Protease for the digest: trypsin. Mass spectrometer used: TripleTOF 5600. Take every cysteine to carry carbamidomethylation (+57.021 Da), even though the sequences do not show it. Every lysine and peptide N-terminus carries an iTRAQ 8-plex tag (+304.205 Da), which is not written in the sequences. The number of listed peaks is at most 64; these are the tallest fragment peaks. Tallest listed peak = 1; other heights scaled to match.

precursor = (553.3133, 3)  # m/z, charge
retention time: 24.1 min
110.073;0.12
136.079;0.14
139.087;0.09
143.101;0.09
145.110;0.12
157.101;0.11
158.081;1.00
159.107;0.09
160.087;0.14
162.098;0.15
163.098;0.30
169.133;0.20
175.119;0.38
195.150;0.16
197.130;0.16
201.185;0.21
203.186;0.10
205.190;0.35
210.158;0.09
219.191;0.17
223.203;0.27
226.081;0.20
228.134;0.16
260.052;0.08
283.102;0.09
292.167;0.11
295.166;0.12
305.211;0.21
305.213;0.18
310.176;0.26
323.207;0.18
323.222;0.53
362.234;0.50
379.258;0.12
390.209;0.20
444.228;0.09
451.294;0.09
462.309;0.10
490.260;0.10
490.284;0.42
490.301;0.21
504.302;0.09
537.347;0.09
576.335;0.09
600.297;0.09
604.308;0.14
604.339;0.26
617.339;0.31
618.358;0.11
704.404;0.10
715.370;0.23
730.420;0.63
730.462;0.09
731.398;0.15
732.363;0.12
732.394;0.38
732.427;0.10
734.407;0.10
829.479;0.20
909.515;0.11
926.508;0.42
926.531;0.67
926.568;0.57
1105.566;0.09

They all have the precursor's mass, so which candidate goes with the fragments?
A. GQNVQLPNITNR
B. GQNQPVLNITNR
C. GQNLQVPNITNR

Best fit: B

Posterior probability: 99%
Ion assignments:
- y8, 926.531
- y6, 730.420
- b1, 362.234
- y1, 175.119
- b4, 732.394
- y5, 617.339
- b3, 604.339
- b4-NH3, 715.370
- b2, 490.301
- y7, 829.479
- y3, 390.209
- cleaved tag, 305.213
- y8-NH3, 909.515
- a4, 704.404
- a3, 576.335